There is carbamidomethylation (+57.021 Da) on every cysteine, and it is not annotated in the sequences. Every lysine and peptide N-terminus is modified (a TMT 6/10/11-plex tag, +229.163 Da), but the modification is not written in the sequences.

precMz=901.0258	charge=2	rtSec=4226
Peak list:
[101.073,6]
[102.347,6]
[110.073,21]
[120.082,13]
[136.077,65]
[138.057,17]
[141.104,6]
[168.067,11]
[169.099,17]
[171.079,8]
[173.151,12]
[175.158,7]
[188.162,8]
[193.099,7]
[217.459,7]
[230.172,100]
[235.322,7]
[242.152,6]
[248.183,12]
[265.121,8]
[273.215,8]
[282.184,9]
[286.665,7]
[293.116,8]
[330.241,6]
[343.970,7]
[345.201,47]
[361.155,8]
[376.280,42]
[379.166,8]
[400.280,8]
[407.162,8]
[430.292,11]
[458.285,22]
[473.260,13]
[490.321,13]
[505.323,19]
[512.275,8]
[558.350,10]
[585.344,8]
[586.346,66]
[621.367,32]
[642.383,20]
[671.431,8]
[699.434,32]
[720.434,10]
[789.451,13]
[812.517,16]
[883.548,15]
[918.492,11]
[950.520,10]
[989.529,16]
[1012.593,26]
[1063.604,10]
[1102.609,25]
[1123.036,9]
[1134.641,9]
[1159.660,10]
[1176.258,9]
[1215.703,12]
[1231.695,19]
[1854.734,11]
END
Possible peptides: {"DLQILAEFHEK": "confident, 99%"}
Explained intensity: 57% | Cleavages seen: 10 of 10 | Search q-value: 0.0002 | Observed mass: 1800.037 Da | Stretches of unproven order: none
Matched peaks:
y1 376.280
y2 505.323
y3 642.383
y4 789.451
y5 918.492
y6 989.529
y7 1102.609
y8 1215.703
b1 345.201
b2 458.285
b3 586.346
b4 699.434
b5 812.517
b6 883.548
b7 1012.593
b8 1159.660
a2 430.292
a3 558.350
a4 671.431
int LQ 242.152
immonium Q 101.073
immonium H 110.073
immonium F 120.082
whole tag 230.172

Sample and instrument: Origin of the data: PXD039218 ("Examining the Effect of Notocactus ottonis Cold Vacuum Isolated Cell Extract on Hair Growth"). Recorded for this sample: organism: Mus musculus; material: skin; treatment: vehicle (propylene glycol, ethanol, water); time: 1 week; fraction: 4. The peptides come from proteins digested with trypsin. These are HCD spectra acquired on Q Exactive.